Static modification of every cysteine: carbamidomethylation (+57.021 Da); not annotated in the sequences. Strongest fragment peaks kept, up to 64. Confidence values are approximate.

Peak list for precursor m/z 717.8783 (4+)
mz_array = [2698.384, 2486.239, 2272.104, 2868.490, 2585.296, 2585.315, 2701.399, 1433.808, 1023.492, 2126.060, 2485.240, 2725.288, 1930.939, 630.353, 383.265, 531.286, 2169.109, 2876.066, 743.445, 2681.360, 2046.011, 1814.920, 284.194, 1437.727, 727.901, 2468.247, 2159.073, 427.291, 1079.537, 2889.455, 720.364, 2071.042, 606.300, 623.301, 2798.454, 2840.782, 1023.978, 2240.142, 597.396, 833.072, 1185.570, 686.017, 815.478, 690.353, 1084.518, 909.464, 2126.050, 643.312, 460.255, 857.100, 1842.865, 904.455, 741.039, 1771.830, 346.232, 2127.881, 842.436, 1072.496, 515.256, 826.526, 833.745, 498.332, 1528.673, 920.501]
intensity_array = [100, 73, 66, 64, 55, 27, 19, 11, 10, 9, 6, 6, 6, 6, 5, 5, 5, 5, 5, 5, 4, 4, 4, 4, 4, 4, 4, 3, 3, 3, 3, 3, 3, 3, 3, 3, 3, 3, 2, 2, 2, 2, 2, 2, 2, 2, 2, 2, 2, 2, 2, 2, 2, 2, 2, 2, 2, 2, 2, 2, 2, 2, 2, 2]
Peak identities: y4 460.255, y5 +A 531.286, y6 +V 630.353, y7 +L 743.445, y13++ 727.901, y17 1814.920, y20++ +IDD 1079.537, y21 +N 2272.104, y22 +K(hib) 2486.239, y23 +V 2585.296, y24 +I 2698.384, b3 +AVI 284.194, b4 +V 383.265, b5 +K(hib) 597.396, b19 2126.050, y22-H2O 2468.247, y24-NH3 2681.360, p 2868.490, IVK(hib) internal 427.291
Proposed sequence: AVIVK(hib)NIDDGTSDRPYSHALVAGIDR, probability 0.40
Precursor neutral mass: 2867.484 Da

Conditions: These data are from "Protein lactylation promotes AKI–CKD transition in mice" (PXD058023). The origin of the sample is Mus musculus. Sample details: material: kidney. Proteins were proteolysed with trypsin. Measured on timsTOF Pro. Fragments with a clear isotope pattern were recalculated as singly charged ions.